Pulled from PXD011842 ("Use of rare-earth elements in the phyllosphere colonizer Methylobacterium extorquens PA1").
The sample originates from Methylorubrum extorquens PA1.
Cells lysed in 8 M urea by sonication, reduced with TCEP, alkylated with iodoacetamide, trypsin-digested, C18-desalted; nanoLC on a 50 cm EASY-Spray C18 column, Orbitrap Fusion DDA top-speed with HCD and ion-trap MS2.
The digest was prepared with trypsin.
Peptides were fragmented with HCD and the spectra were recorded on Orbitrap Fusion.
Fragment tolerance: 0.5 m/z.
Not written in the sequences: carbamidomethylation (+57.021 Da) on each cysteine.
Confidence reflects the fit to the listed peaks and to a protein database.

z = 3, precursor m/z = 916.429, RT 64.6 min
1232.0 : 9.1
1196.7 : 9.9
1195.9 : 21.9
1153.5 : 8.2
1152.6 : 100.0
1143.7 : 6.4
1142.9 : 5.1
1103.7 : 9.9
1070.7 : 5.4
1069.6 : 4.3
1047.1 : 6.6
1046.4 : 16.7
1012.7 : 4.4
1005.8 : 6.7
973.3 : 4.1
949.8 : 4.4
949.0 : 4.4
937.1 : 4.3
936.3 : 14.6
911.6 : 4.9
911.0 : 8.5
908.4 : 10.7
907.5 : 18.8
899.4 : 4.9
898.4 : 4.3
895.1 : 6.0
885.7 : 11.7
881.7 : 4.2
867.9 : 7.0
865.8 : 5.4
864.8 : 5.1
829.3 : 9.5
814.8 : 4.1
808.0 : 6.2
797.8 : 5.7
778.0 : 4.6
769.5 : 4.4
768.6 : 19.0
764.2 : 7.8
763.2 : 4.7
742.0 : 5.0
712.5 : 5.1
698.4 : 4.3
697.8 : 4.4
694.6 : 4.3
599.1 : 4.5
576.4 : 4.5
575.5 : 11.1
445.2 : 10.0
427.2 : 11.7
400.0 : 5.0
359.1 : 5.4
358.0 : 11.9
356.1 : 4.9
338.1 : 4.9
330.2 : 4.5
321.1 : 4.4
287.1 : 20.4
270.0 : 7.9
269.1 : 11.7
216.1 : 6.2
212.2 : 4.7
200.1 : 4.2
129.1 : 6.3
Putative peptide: ASQASPDGYTIMMGHMGTHGAAPALFK (prob. 99%)
Chemical formula: C119H183N33O36S3; Intensity explained: 36%; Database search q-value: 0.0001; Measured neutral mass: 2746.265 Da; Order taken from the database: A1-Q3, G8-Y9, M12-M16, H19-A22, P23-K27
Peak assignments: 575.5: y5; 911.6: y9; 1012.7: y10; 1069.6: y11; 829.3: y16++; 885.7: y17++; 936.3: y18++; 1046.4: y20++; 1103.7: y21++; 768.6: y22+++; 1195.9: y23++; 287.1: b3; 358.0: b4; 445.2: b5; 129.1: y1-H2O; 269.1: b3-H2O; 427.2: b5-H2O; 576.4: y5 13C